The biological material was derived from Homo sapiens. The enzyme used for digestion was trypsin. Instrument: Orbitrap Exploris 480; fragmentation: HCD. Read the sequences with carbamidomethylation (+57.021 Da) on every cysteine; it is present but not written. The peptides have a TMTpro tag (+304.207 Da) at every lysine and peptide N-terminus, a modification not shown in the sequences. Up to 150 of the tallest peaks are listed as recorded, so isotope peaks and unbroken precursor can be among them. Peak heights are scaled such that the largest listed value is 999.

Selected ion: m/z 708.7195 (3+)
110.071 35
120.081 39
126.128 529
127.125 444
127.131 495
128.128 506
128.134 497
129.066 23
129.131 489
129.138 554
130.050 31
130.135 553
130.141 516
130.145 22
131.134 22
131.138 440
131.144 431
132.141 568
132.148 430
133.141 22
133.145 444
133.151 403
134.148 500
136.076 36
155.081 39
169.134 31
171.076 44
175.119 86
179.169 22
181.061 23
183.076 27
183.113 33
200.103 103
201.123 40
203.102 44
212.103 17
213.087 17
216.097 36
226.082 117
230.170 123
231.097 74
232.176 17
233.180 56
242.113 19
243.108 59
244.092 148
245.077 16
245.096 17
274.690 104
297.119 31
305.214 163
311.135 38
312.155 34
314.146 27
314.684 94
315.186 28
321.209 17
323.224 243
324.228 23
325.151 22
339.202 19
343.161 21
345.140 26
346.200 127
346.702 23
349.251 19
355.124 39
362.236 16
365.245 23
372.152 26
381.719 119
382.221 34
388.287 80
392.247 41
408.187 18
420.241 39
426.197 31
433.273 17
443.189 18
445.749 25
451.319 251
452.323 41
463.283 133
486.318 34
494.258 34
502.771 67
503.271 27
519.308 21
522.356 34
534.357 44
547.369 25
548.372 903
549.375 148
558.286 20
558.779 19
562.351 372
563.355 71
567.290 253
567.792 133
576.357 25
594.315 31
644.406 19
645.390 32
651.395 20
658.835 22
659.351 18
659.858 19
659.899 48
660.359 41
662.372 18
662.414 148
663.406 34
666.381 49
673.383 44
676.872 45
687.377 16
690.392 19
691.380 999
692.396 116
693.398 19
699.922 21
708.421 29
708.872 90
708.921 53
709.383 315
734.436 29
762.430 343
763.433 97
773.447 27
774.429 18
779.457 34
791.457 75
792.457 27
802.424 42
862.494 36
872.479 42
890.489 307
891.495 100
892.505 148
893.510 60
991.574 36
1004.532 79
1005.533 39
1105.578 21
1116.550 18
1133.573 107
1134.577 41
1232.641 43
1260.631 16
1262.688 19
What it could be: {"SAVEAQNEVTENPK": 0.99}
Chemical formula: C78[13C]14H152N20[15N]4O32
Calculated monoisotopic mass: 2123.1356 Da
Share of listed intensity explained: 74%
Labelled peaks: 126.128 tag reporter, 127.125 tag reporter, 127.131 tag reporter, 128.128 tag reporter, 128.134 tag reporter, 129.131 tag reporter, 129.138 tag reporter, 130.135 tag reporter, 130.141 tag reporter, 130.145 tag reporter, 131.134 tag reporter, 131.138 tag reporter, 131.144 tag reporter, 132.141 tag reporter, 132.148 tag reporter, 133.141 tag reporter, 133.145 tag reporter, 133.151 tag reporter, 134.148 tag reporter, 183.113 internal VT-H2O, 200.103 internal AQ, 201.123 internal VT, 203.102 internal TE-CO, 212.103 internal NP, 213.087 internal TE-H2O, 216.097 internal NE-CO, 226.082 internal NE-H2O, 231.097 internal TE, 243.108 internal QN, 244.092 internal NE, 245.096 internal NE M+1, 274.690 y2++, 305.214 whole tag, 314.146 internal AQN, 325.151 internal NEV-H2O, 343.161 internal NEV, 345.140 internal TEN, 372.152 internal QNE, 392.247 b1, 443.189 internal EAQN, 451.319 y1, 452.323 y1 M+1, 463.283 b2, 534.357 a3, 548.372 y2, 549.375 y2 M+1, 562.351 b3, 563.355 b3 M+1, 644.406 y3-H2O, 645.390 y3-NH3, 662.414 y3, 673.383 b4-H2O, 734.436 a5, 762.430 b5, 763.433 b5 M+1, 773.447 y4-H2O, 774.429 y4-NH3, 791.457 y4, 792.457 y4 M+1, 862.494 a6, 872.479 b6-H2O, 890.489 b6, 891.495 b6 M+1, 892.505 y5, 893.510 y5 M+1, 991.574 y6, 1004.532 b7, 1005.533 b7 M+1, 1105.578 a8, 1116.550 b8-NH3, 1133.573 b8, 1134.577 b8 M+1, 1232.641 b9